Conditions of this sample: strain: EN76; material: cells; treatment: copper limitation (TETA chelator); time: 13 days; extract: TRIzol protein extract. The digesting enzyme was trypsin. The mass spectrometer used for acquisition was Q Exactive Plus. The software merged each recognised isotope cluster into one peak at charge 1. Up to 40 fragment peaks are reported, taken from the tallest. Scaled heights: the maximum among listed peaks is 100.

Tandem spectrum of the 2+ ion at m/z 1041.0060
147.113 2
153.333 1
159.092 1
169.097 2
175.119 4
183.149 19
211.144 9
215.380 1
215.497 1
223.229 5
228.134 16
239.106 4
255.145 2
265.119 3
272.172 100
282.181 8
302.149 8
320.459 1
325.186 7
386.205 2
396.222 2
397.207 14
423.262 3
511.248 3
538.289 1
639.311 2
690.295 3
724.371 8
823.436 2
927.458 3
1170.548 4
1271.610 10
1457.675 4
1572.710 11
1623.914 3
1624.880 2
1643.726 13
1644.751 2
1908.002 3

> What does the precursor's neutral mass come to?
2079.997 Da, calculated as (m/z − 1.00728) × 2.

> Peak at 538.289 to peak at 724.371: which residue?
They sit 186.082 apart, and that matches tryptophan (W) (residue mass 186.079).

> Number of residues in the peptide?
It contains 17 residues.

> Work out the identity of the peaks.
- y1 +K, 147.113
- y3 +YI, 423.262
- y4 +D, 538.289
- y5 +W, 724.371
- y6 +V, 823.436
- y9 +SEM, 1170.548
- y10 +T, 1271.610
- y11 +W, 1457.675
- y12 +D, 1572.710
- y13 +A, 1643.726
- y15++ +PI, 927.458
- b2 +LN, 228.134
- b3 +P, 325.186
- internal-PIA, 282.181
- internal-NPIA, 396.222
- internal-PIAD, 397.207
- imm(W), 159.092

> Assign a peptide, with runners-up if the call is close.
  LNPIADWTSEMVWDYIK (confidence 0.99)

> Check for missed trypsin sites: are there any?
Missed sites: 0.

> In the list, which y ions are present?
y1, y3, y4, y5, y6, y9, y10, y11, y12, y13 and y15.

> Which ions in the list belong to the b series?
b2 and b3.